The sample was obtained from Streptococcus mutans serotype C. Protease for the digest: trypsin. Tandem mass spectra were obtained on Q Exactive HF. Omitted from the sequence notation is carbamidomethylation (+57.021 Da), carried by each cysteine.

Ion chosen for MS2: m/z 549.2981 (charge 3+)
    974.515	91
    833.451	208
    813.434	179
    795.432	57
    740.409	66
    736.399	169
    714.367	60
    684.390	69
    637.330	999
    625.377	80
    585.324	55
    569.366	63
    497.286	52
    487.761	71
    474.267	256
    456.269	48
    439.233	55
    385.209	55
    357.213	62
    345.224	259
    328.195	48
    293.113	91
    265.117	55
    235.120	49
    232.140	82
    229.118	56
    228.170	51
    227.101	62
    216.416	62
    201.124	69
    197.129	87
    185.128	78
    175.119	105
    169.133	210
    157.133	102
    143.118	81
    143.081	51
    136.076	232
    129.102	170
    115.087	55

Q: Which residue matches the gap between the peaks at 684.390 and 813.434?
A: Difference 129.044, in line with glutamate (E) (residue mass 129.043).

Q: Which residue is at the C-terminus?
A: R, arginine.

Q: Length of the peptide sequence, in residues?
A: It has 14 residues.

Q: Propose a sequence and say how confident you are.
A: VKEVLDEPVYELGR, 99%

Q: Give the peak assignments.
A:
* 175.119 = y1
* 232.140 = y2
* 345.224 = y3
* 474.267 = y4
* 637.330 = y5
* 736.399 = y6
* 833.451 = y7
* 228.170 = b2
* 357.213 = b3
* 569.366 = b5
* 684.390 = b6
* 813.434 = b7
* 328.195 = y3-NH3
* 795.432 = b7-H2O
* 169.133 = int PV-CO
* 197.129 = int PV
* 201.124 = int EV-CO
* 227.101 = int EP
* 229.118 = int EV
* 265.117 = int YE-CO
* 293.113 = int YE
* 136.076 = imm Y

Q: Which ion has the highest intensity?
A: The peak at m/z 637.330 is assigned to y5, which represents the last 5 residues (YELGR), charge 1+.

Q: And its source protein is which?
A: Phosphoribosylformylglycinamidine cyclo-ligase (purM, Q8DWL1), residues 315 to 328.